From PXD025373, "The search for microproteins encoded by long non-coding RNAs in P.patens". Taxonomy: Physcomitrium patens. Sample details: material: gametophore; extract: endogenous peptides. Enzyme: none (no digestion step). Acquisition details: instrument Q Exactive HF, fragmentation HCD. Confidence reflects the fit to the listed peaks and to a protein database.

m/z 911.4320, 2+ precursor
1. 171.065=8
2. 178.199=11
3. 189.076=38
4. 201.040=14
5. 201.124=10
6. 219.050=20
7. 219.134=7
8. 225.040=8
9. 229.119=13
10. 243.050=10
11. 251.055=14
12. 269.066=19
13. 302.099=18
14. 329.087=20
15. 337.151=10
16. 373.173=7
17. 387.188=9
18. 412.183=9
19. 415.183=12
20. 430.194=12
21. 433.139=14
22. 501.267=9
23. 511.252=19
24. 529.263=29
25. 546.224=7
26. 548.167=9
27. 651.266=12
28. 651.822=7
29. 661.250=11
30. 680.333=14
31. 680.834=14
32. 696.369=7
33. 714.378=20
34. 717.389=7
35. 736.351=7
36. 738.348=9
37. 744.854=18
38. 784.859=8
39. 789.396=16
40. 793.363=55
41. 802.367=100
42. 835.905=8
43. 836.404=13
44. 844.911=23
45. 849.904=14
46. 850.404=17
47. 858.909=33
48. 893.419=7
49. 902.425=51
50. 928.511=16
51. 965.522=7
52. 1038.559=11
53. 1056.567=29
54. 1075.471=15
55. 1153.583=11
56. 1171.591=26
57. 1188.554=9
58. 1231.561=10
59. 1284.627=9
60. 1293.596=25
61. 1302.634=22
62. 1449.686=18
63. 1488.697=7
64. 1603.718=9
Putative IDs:
1) EDKGVGKTLQDMGEDLS (confidence 99%)
Intensity explained: 69%
Bonds covered: 13 of 16
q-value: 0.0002
Taxon: Physcomitrium patens
Observed mass: 1820.849 Da
Annotated peaks: y2 (219.134); y6 (651.266); y12 (1293.596); y14 (1449.686); y15++ (789.396); b3 (373.173); b4 (430.194); b5 (529.263); b7 (714.378); b9 (928.511); b10 (1056.567); b11 (1171.591); b12 (1302.634); b12++ (651.822); b13++ (680.333); b14 (1488.697); b14++ (744.854); b15 (1603.718); b15++ (802.367); b16++ (858.909); y2-H2O (201.124); b4-H2O (412.183); b5-H2O (511.252); b7-H2O (696.369); b10-H2O (1038.559); b11-H2O (1153.583); b12-H2O (1284.627); b15-H2O++ (793.363); b16-H2O++ (849.904); b16-NH3++ (850.404); a5 (501.267); prec-H2O++ (902.425); int(DL) (229.119); int(GED) (302.099); int(GEDL) (415.183); int(DMGE) (433.139); b13++ M+1 (680.834)